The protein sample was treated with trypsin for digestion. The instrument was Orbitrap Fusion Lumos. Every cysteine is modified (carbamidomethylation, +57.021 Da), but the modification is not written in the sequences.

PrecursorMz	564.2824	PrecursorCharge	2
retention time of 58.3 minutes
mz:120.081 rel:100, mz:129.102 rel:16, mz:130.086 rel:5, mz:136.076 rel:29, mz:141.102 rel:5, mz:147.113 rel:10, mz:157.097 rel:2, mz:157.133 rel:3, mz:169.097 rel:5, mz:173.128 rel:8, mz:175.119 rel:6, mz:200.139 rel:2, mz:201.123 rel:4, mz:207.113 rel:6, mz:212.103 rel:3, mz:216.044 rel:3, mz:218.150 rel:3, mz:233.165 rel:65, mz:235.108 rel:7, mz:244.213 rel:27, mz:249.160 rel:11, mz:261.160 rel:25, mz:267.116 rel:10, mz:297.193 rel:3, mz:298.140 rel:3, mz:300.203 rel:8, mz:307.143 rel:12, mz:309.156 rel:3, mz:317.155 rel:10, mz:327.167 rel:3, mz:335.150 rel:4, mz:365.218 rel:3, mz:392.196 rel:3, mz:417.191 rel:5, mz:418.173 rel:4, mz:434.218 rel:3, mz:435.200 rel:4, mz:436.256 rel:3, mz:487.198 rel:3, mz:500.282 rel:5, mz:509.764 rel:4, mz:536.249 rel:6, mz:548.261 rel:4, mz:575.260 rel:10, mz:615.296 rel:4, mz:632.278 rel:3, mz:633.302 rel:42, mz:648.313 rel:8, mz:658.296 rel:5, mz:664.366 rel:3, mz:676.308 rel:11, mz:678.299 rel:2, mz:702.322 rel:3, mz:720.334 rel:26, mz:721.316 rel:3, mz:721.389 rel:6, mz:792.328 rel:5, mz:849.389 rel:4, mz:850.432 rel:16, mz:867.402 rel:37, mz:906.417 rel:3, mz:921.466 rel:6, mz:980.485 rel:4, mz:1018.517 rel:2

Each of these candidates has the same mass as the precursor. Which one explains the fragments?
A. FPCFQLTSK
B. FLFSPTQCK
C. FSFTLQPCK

Option: B; peptide: FLFSPTQCK. b and y ions that find a matching peak: 2 for A, 10 for B and 4 for C.

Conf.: 0.99
Fragment annotation: 120.081 immonium F, 129.102 y1-H2O, 130.086 y1-NH3, 147.113 y1, 207.113 internal-FS-CO, 233.165 a2, 235.108 internal-FS, 261.160 b2, 307.143 y2, 309.156 internal-PTQ-H2O, 317.155 y5^2, 327.167 internal-PTQ, 417.191 y3-H2O, 418.173 y3-NH3, 435.200 y3, 487.198 internal-PTQC, 536.249 y4, 615.296 y5-H2O, 633.302 y5, 702.322 y6-H2O, 720.334 y6, 849.389 y7-H2O, 867.402 y7, 980.485 y8